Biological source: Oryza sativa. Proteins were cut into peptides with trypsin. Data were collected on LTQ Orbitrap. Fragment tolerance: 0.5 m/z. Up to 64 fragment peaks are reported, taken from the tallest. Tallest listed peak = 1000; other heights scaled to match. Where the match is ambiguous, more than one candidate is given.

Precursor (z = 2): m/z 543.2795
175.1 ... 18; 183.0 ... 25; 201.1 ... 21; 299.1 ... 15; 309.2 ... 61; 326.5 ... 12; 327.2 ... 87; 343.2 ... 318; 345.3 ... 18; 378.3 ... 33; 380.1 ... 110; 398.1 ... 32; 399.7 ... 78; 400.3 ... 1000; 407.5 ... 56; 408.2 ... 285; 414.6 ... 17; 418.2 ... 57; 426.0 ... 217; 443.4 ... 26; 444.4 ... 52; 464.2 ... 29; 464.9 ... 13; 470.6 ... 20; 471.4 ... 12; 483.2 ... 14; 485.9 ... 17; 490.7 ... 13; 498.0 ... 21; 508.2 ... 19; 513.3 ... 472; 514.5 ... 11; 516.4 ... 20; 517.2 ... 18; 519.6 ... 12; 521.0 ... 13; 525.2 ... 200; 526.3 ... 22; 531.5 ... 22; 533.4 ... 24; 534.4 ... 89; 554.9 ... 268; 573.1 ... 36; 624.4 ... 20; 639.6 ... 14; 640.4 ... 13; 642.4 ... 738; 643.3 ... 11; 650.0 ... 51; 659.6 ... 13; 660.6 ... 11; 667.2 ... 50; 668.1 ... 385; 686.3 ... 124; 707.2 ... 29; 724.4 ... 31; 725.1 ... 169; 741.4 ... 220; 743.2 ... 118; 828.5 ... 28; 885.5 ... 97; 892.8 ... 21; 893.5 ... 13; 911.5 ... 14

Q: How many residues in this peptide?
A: The peptide is 11 residues long.

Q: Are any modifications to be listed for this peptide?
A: No, there is none to report.

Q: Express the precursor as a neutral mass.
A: 1084.544 Da, where the mass equals 2 times (m/z − 1.00728).

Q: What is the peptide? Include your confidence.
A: EAGSVELGPAR [secure, 99%]

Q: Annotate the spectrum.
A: [(183.0, "b_2-H2O"), (201.1, "b_2"), (327.2, "b_4-H2O"), (343.2, "y_3"), (400.3, "y_4"), (426.0, "b_5-H2O"), (443.4, "y_9 2+"), (513.3, "y_5"), (514.5, "y_5 isotope"), (534.4, "prec-H2O 2+"), (642.4, "y_6"), (643.3, "y_6 isotope"), (686.3, "b_7"), (724.4, "y_7-NH3"), (741.4, "y_7"), (828.5, "y_8"), (885.5, "y_9"), (911.5, "b_10")]

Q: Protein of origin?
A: Double-stranded RNA-binding protein 7 (DRB7, Q0IV63), residues 377 to 387 (other genes whose proteins hold it: 4).